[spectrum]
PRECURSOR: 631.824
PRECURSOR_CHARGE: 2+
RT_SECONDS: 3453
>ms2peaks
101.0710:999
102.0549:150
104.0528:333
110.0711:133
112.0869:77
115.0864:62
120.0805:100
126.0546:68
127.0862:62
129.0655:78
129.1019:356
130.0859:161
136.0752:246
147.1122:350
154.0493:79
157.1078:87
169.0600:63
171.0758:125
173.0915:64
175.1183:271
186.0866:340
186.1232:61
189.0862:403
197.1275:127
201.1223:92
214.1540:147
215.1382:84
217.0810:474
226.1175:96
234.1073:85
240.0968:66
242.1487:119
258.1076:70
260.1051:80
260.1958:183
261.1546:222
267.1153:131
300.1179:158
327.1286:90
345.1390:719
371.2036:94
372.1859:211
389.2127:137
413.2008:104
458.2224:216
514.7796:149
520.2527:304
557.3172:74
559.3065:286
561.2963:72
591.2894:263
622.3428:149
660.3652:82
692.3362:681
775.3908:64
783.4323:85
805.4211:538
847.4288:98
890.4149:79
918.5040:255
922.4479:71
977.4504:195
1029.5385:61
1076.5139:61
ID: SEQLLTAMQNK
Chance of being right: 99%
Formula: C52H91N15O19S
Monoisotopic mass: 1261.6336 Da
Matched intensity: 66%
Backbone bonds with an ion: 9 of 10
Protein: Unconventional myosin-VI (MYO6, A0A671USU8)
Protein positions: 905-915
Species: Sparus aurata
Measured neutral mass: 1261.633 Da
Order not shown by the fragments: S1-E2
Assigned peaks: 147.1122 y1 | 261.1546 y2 | 389.2127 y3 | 520.2527 y4 | 591.2894 y5 | 692.3362 y6 | 805.4211 y7 | 918.5040 y8 | 217.0810 b2 | 345.1390 b3 | 458.2224 b4 | 129.1019 y1-H2O | 130.0859 y1-NH3 | 371.2036 y3-H2O | 372.1859 y3-NH3 | 1029.5385 y9-NH3 | 514.7796 y9-H2O++ | 327.1286 b3-H2O | 189.0862 a2 | 173.0915 internal TA | 197.1275 internal LT-H2O | 214.1540 internal QL-CO | 215.1382 internal LT | 240.0968 internal EQ-H2O | 242.1487 internal QL | 258.1076 internal EQ | 260.1051 internal MQ | 101.0710 Imm-Q | 102.0549 Imm-E | 104.0528 Imm-M

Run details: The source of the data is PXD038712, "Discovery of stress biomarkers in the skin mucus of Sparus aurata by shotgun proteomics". Sample species: Sparus aurata. Sample details: material: skin mucus; treatment: hypoxia. The protease used was trypsin. Acquisition instrument: Q Exactive.